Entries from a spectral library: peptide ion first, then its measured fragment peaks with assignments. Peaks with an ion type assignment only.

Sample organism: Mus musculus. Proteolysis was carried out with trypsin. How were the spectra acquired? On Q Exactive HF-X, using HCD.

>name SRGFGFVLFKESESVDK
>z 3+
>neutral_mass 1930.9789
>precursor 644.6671
147.113,0.67 = y1
262.139,0.36 = y2
461.229,0.15 = y8++
534.764,0.14 = y9++
626.328,0.16 = b11-NH3++
634.840,0.14 = b11++
652.320,0.65 = b6
664.311,0.34 = y6
723.393,0.31 = a7
751.388,1.00 = b7
775.345,0.23 = y7-H2O
793.356,0.61 = y7
836.478,0.24 = a8
864.471,0.77 = b8
893.441,0.20 = b16++
921.450,0.51 = y8
1011.536,0.52 = b9
1068.517,0.43 = y9
Confidence: confident

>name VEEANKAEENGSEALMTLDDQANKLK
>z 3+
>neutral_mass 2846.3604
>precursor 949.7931
201.123,0.26 = a2
229.118,0.26 = b2
358.160,0.16 = b3
429.199,0.12 = b4
573.305,0.15 = y10++
620.774,0.12 = b12-H2O++
638.831,0.16 = y11++
685.296,0.30 = b13-H2O++
685.786,0.24 = b13-NH3++
694.302,0.31 = b13++
701.425,0.21 = y6
720.810,0.16 = b14-H2O++
721.309,0.20 = b14-NH3++
729.824,0.34 = b14++
742.366,0.17 = b7
816.463,0.23 = y7
871.411,0.19 = b8
931.486,0.67 = y8
944.123,0.23 = precursor-NH3+++
1000.459,0.19 = b9
1044.561,0.45 = y9
1053.498,0.14 = y19++
1089.006,0.16 = y20++
1114.502,0.14 = b10
1128.577,0.13 = y10-NH3
1145.618,1.00 = y10
1171.521,0.13 = b11
1230.553,0.14 = b23++
1276.658,0.97 = y11
1389.738,0.33 = y12
1458.630,0.31 = b14
1460.754,0.16 = y13
1571.713,0.12 = b15
Confidence: confident